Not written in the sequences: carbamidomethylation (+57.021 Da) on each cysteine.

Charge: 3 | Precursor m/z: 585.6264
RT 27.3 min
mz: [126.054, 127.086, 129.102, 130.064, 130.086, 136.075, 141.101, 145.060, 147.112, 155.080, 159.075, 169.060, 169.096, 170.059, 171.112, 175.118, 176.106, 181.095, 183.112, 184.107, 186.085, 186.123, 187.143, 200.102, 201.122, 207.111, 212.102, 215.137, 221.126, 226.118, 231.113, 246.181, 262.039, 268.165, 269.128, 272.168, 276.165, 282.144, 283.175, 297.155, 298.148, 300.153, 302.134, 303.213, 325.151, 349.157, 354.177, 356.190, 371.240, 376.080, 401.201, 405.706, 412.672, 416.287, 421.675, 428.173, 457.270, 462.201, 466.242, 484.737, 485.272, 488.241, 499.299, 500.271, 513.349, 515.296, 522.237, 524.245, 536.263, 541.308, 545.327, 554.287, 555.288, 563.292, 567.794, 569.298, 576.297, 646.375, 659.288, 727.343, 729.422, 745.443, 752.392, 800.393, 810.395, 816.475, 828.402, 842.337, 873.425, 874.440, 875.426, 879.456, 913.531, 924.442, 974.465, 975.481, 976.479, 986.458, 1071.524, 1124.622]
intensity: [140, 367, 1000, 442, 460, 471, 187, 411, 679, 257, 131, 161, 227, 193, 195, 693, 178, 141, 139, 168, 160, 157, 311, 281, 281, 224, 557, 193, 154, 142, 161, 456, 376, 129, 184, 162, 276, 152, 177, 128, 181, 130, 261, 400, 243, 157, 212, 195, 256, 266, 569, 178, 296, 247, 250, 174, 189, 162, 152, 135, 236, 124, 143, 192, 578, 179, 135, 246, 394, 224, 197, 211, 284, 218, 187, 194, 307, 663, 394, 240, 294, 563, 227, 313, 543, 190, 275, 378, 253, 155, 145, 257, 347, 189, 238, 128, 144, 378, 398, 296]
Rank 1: SGTTM[Oxidation]HPNPAVTEAVVK
Confidence: very high
PTMs: oxidation on M5 | Calculated monoisotopic mass: 1753.8669 Da | Share of listed intensity explained: 29% | Bonds covered: 10 of 16 | Taxon: Nitrospira moscoviensis | Order not shown by the fragments: S1-G2, T3-H6, P7-N8, A14-V15
Explained peaks: y1-H2O 129.102, y1 147.112, y6 646.375, int. AVTE 401.201, y7 745.443, y1-NH3 130.086, y2 246.181, b2 145.060, b8 842.337, y9 913.531, b8-H2O(2+) 412.672, y11 1124.622, int. TEA 302.134, b8(2+) 421.675, y4 416.287, y5 545.327, y8 816.475, y9(2+) 457.270, int. EAV-H2O 282.144, int. EAV 300.153, int. PAV 268.165

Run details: Derived from Nitrospira moscoviensis. The sample: run type: fraction series; strain: M-1; genome: NZ_CP011801.1; material: cells; medium: NOB mineral salts medium with nitrite; setting: membrane bioreactor, steady state; extract: soluble protein fraction, high pH reversed-phase fractionated; fraction: high pH fraction 3. The peptides come from proteins digested with trypsin. The mass spectrometer was Q Exactive.